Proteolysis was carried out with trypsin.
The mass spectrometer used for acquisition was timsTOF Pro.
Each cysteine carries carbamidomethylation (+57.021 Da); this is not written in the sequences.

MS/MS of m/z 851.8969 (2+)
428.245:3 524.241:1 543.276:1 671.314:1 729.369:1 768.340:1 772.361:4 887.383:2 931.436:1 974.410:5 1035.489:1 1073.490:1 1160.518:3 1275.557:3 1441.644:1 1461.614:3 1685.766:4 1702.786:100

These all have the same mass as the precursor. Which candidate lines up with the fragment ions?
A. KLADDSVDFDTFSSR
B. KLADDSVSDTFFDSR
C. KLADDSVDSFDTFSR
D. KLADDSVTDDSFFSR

Option: B; peptide: KLADDSVSDTFFDSR. The b and y ions that match come to 9 for A, 14 for B, 11 for C and 9 for D.

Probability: 99%
Ion assignments: 524.241 (y4), 671.314 (y5), 772.361 (y6), 887.383 (y7), 974.410 (y8), 1073.490 (y9), 1160.518 (y10), 1275.557 (y11), 1461.614 (y13), 428.245 (b4), 543.276 (b5), 729.369 (b7), 931.436 (b9), 1441.644 (b13), 1702.786 (p)